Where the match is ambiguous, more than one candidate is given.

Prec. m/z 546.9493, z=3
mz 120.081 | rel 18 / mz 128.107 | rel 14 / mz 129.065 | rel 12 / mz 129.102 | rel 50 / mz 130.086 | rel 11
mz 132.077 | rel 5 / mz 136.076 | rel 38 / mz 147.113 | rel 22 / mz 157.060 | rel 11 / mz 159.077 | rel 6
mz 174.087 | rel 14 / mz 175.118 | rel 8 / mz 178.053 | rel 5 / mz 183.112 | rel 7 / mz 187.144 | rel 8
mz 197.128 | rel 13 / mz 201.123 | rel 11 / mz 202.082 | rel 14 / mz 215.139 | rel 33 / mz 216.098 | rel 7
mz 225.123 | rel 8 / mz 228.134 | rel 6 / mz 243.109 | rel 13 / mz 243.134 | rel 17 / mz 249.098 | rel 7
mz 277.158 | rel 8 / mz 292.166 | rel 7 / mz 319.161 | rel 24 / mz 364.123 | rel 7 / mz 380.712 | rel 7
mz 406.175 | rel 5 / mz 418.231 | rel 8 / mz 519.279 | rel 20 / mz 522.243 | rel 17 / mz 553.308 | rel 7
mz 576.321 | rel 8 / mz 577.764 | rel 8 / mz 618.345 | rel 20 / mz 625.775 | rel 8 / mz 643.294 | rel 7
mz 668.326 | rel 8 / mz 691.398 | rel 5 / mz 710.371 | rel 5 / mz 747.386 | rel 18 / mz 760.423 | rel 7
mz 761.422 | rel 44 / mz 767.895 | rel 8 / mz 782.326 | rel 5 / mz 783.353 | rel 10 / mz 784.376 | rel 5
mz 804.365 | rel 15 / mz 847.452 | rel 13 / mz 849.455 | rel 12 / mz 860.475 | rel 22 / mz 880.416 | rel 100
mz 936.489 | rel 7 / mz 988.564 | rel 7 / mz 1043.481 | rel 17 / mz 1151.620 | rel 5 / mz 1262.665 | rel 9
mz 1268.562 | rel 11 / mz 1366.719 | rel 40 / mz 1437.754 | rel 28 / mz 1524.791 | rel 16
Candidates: {"NSASQYKLEVTVGDK": 0.99}
Modified residues: none
Chemical formula: C70H115N19O26
Precursor error: +0.0 ppm
Matched intensity: 41%
Measured neutral mass: 1637.826 Da
Fragment annotation: y1 = 147.11; y3 = 319.16; y4 = 418.23; y5 = 519.28; y6 = 618.35; y7 = 747.39; y8 = 860.48; y9 = 988.56; y10 = 1151.62; y10^2 = 576.32; y12 = 1366.72; y13 = 1437.75; y14 = 1524.79; b2 = 202.08; y1-H2O = 129.10; y1-NH3 = 130.09; y11-NH3 = 1262.67; y13-H2O^2 = 710.37; a2 = 174.09; imm(Y) = 136.08

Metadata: The specimen is from Flavobacterium johnsoniae. Experimental condition: strain: CJ1827 (streptomycin-resistant derivative of ATCC 17061); material: cell lysate; medium: Casitone Yeast Extract (CYE); extract: anti-GFP co-immunoprecipitation after DSSO cross-linking. Cleavage enzyme: trypsin. Spectra from Q Exactive Plus. Fragment peaks have been charge-reduced to 1+ wherever their charge could be determined.